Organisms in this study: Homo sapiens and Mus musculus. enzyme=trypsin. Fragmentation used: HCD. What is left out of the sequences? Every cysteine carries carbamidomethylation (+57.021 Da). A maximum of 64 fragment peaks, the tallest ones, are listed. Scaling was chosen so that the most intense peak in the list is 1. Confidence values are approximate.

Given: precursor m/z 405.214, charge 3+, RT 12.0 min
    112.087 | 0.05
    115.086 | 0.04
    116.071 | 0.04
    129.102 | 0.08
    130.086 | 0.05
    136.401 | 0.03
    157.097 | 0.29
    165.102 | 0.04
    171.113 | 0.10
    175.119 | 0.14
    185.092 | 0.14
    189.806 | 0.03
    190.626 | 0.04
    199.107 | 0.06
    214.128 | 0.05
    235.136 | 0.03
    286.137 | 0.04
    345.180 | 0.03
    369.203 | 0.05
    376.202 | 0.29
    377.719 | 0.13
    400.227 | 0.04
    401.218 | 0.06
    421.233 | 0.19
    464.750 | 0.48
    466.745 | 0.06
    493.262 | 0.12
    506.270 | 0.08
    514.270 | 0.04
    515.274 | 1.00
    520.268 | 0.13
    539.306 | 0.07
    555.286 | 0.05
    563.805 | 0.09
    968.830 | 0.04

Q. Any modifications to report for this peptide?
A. The answer is no.

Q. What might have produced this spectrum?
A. SPTSSPTPQRR
Conf.: confident, 99%

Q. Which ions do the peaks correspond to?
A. R-NH3 immonium 112.087, a2 157.097, internal PT-CO 171.113, y1 175.119, b2 185.092, internal PT 199.107, b3 286.137, y6-NH3 2+ 369.203, y10 3+ 376.202, y6 2+ 377.719, y7 2+ 421.233, y8 2+ 464.750, y9-H2O 2+ 506.270, y9 2+ 515.274, b10 2+ 520.268, y4-NH3 539.306, y10-NH3 2+ 555.286, y10 2+ 563.805